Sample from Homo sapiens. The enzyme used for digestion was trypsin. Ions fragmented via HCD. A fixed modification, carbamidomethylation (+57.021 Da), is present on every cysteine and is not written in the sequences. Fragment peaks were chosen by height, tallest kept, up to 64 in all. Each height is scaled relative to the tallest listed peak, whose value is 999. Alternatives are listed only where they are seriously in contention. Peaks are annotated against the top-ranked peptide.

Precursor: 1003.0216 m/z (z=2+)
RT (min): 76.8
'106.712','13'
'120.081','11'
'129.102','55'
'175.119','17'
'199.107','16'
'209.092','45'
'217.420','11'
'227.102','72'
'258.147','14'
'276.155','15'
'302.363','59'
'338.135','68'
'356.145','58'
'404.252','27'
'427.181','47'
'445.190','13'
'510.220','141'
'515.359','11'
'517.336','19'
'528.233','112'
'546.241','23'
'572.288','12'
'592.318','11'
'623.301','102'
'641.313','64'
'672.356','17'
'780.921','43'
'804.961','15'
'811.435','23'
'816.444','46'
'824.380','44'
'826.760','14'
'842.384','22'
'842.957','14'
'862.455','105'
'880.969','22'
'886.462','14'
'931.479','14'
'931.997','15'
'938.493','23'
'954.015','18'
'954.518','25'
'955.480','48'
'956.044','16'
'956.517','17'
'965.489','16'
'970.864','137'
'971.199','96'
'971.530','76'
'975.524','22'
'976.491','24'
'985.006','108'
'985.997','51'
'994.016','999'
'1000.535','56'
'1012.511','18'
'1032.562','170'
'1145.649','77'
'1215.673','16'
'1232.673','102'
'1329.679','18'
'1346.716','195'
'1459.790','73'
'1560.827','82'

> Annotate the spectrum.
276.155 is y2+ +EK, 404.252 is y3+ +K, 517.336 is y4+ +L, 862.455 is y7+ +SEE, 975.524 is y8+ +I, 1032.562 is y9+ +G, 1145.649 is y10+ +L, 1232.673 is y11+ +S, 1346.716 is y12+ +N, 1459.790 is y13+ +L, 1560.827 is y14+ +T, 780.921 is y14++, 816.444 is y15++ +A, 880.969 is y16++ +E, 931.479 is y17++ +T, 445.190 is b4+, 546.241 is b5+ +T, 129.102 is y1-H2O+, 258.147 is y2-H2O+, 1329.679 is y12-NH3+, 227.102 is b2-H2O+, 356.145 is b3-H2O+, 427.181 is b4-H2O+, 528.233 is b5-H2O+, 641.313 is b6-H2O+, 842.384 is b8-H2O+, 955.480 is b9-H2O+, 1012.511 is b10-H2O+, 994.016 is p-H2O++

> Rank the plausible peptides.
(ac)-TTEATLNSLGISEELKEK, secure, 99%

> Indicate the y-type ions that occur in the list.
y2, y3, y4, y7, y8, y9, y10, y11, y12, y13, y14, y15, y16 and y17.